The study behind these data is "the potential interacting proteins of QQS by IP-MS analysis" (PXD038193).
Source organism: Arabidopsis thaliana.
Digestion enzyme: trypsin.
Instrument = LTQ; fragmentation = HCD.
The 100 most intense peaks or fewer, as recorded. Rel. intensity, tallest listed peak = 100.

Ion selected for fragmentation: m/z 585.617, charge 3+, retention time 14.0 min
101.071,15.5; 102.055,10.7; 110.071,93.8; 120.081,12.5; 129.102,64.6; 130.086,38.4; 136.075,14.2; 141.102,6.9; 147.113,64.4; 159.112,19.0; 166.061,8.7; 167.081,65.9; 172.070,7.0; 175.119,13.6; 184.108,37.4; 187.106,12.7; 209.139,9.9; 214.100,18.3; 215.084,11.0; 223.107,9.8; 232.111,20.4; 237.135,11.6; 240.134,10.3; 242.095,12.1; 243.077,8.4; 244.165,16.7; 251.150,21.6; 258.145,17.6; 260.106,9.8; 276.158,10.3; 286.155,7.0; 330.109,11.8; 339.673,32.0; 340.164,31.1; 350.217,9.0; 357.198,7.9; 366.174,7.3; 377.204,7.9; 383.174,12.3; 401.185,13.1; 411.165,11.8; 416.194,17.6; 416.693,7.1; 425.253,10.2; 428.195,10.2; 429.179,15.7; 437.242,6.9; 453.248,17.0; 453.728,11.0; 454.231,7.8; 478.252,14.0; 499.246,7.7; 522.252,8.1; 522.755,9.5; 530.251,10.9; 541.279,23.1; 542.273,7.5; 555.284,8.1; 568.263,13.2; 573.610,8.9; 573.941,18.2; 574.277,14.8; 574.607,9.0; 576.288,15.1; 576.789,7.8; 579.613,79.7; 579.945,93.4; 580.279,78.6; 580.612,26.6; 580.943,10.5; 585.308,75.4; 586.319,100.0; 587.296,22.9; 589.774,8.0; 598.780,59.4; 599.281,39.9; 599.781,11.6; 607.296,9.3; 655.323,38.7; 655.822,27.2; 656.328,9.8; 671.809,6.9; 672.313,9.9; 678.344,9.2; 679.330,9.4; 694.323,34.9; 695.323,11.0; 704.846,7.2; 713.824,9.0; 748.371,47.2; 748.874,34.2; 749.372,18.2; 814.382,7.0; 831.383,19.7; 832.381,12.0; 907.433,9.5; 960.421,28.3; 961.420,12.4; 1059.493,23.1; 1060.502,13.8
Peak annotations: 147.113 y1+ +K | 276.158 y2+ +E | 377.204 y3+ +T | 478.252 y4+ +T | 607.296 y5+ +E | 694.323 y6+ +S | 831.383 y7+ +H | 416.194 y7++ | 960.421 y8+ +E | 1059.493 y9+ +V | 530.251 y9++ | 598.780 y10++ +H | 655.323 y11++ +I | 704.846 y12++ +V | 748.371 y13++ +S | 499.246 y13+++ | 260.106 b2+ +QM | 129.102 y1-H2O+ | 130.086 y1-NH3+ | 258.145 y2-H2O+ | 589.774 y10-H2O++ | 242.095 b2-H2O+ | 243.077 b2-NH3+ | 330.109 b3-NH3+ | 428.195 b4-H2O+ | 429.179 b4-NH3+ | 541.279 b5-H2O+ | 678.344 b6-H2O+ | 679.330 b6-NH3+ | 339.673 b6-H2O++ | 340.164 b6-NH3++ | 907.433 b8-NH3+ | 453.728 b8-H2O++ | 522.252 b9-H2O++ | 522.755 b9-NH3++ | 101.071 a1+ | 232.111 a2+ | 579.613 precursor-H2O+++ | 579.945 precursor-NH3+++ | 159.112 internal-SV-CO | 187.106 internal-SV | 209.139 internal-HV-CO | 237.135 internal-HV | 251.150 internal-IH | 350.217 internal-VIH | 366.174 internal-HVE | 102.055 imm E | 110.071 imm H | 416.693 y7++ 13C | 454.231 b8-H2O++ 13C | 580.279 precursor-NH3+++ 13C | 580.612 precursor-NH3+++ 13C2 | 580.943 precursor-NH3+++ 13C3 | 599.281 y10++ 13C | 599.781 y10++ 13C2 | 655.822 y11++ 13C | 656.328 y11++ 13C2 | 695.323 y6+ 13C | 748.874 y13++ 13C | 749.372 y13++ 13C2 | 832.381 y7+ 13C | 961.420 y8+ 13C | 1060.502 y9+ 13C
ID: QMSVIHVEHSETTEK
How sure: 99%
Not ruled out: n/a
Modifications: none; Formula: C73H119N21O27S; Bond coverage: 13 of 14; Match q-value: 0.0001; Measured neutral mass: 1753.829 Da